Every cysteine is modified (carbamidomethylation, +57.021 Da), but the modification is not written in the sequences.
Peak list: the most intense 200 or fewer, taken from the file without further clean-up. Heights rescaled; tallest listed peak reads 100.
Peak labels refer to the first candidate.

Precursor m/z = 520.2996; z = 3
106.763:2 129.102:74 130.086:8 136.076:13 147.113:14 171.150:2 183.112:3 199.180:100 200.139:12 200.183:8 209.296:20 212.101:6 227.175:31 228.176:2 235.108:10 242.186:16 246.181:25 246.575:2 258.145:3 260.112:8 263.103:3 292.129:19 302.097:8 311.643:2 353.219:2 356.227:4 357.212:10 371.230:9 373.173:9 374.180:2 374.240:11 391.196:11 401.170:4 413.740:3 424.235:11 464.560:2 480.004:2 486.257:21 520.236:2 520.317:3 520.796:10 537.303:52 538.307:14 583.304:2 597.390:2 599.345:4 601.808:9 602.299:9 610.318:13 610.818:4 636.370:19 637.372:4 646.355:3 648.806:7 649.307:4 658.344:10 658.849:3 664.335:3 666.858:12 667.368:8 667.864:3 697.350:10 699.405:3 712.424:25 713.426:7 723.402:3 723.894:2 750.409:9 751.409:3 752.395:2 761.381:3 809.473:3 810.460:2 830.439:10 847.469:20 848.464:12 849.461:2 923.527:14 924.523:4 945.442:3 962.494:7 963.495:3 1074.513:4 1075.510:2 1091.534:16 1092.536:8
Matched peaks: 199.180 is a2, 129.102 is y1-H2O, 537.303 is y4, 227.175 is b2, 712.424 is b6, 246.181 is y2, 486.257 is int LKED, 847.469 is y7, 292.129 is int YQ, 636.370 is y5, 242.186 is int LK, 1091.534 is y9, 147.113 is y1, 923.527 is b8, 538.307 is y4 iso1, 610.318 is y10(2+), 136.076 is immonium Y, 666.858 is y11(2+), 374.240 is y3, 391.196 is int VYQ, 424.235 is y7(2+), 658.344 is y11-NH3(2+), 830.439 is y7-NH3, 357.212 is y3-NH3, 371.230 is int LKE, 750.409 is y6, 373.173 is int KED, 601.808 is y10-NH3(2+), 1092.536 is y9 iso1, 130.086 is y1-NH3, 200.183 is a2 iso1, 962.494 is y8, 713.426 is b6 iso1, 212.101 is int PN, 356.227 is y3-H2O, 610.818 is y10(2+) iso1, 637.372 is y5 iso1, 924.523 is b8 iso1, 1074.513 is y9-NH3, 963.495 is y8 iso1, 809.473 is b7, 658.849 is y11-NH3(2+) iso1, 723.402 is y12(2+), 258.145 is int KE, 751.409 is y6 iso1, 228.176 is b2 iso1, 353.219 is int LKE-H2O, 1075.510 is y9-NH3 iso1, 597.390 is b5
Peptide call: LLLKEDPNVYQVK
Reliability: 0.99
Competing matches: -
Chemical formula: C72H119N17O21; Calculated monoisotopic mass: 1557.8766 Da; Error: +0.2 ppm; Explained intensity: 79%; Backbone bonds with an ion: 12 of 12; Organism: Liquorilactobacillus hordei; Order not shown by the fragments: none

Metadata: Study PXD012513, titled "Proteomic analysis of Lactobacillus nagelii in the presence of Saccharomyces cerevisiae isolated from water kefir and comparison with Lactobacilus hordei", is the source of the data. Conditions of this sample: organism: Liquorilactobacillus hordei; strain: TMW 1.1822; material: whole culture cells; treatment: none (single culture); time: 10 hour; medium: water kefir medium. Digestion was done with trypsin. Spectra from Q Exactive HF, fragmentation method HCD.